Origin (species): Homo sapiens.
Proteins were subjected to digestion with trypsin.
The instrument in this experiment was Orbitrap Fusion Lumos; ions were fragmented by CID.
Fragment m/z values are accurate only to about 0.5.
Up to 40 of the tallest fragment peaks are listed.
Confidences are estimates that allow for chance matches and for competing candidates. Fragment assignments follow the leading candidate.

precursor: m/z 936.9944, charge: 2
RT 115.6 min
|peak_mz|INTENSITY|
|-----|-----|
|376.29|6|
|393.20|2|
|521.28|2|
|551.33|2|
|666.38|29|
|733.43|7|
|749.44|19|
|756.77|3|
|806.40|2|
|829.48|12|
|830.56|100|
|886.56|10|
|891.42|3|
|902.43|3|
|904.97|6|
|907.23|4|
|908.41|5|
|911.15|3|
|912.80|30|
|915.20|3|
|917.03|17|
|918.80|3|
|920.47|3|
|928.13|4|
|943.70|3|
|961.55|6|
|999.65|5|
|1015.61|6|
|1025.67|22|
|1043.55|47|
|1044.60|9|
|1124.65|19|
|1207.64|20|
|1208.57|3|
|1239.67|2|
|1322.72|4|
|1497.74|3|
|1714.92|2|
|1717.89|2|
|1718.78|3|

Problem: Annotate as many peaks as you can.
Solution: 376.29 y1 +K[+229.1629]; 733.43 y4 +PME; 830.56 y5 +P; 943.70 y6 +I; 1044.60 y7 +T; 1207.64 y8 +Y; 1322.72 y9 +D; 551.33 b3 +[+229.1629]-SAY; 666.38 b4 +D; 829.48 b5 +Y; 1043.55 b7 +TI; 1497.74 b11; 1025.67 b7-H2O; 902.43 a6; 1015.61 a7; 928.13 precursor-H2O++; 1208.57 y8 isotope

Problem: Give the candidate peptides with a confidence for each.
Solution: [+229.1629]-SAYDYTIPPMEK[+229.1629]
Probability: 0.99
Other contenders: none